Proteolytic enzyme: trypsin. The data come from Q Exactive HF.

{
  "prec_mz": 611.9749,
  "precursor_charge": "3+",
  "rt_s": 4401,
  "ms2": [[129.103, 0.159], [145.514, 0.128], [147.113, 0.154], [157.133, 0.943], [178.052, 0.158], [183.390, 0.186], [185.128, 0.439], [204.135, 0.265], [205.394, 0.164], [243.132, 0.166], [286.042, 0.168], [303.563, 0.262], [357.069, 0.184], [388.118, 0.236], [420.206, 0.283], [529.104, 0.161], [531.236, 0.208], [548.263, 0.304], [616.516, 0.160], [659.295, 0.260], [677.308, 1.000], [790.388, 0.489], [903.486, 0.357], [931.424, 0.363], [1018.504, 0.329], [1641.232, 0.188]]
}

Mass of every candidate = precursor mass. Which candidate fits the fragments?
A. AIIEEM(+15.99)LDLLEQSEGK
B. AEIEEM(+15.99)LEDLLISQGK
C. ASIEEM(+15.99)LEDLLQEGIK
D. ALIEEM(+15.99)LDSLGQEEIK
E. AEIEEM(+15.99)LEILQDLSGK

Candidate A. For the b and y ions, the match counts are 9 for A, 2 for B, 1 for C, 4 for D and 2 for E.

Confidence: 99%
Ions assigned:
mz,ion
147.113,y1
204.135,y2
420.206,y4
548.263,y5
677.308,y6
790.388,y7
903.486,y8
1018.504,y9
185.128,b2
129.103,y1-H2O
531.236,y5-NH3
659.295,y6-H2O
157.133,a2
243.132,internal-IE